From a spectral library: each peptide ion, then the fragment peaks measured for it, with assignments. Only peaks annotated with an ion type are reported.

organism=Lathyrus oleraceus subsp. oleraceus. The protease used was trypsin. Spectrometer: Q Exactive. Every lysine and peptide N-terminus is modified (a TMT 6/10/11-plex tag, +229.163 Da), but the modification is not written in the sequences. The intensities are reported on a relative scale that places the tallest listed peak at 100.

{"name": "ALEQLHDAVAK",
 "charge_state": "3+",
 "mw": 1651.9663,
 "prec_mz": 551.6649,
 "peaks": [[784.478,30,"b5+"],[756.481,10,"a5+"],[732.446,24,"y5+"],[671.392,85,"b4+"],[643.398,20,"a4+"],[617.419,40,"y4+"],[546.381,14,"y3+"],[543.335,61,"b3+"],[518.786,6,"b7++"],[515.339,11,"a3+"],[447.313,30,"y2+"],[414.291,30,"b2+"],[386.296,7,"a2+"],[376.276,49,"y1+"],[301.207,23,"b1+"],[273.213,12,"a1+"],[253.093,13,"int. HD"],[251.150,4,"int. LH"],[243.134,4,"int. LE"],[230.170,100,"cleaved tag"],[110.072,96,"immonium H"]]}
Match probability: 0.99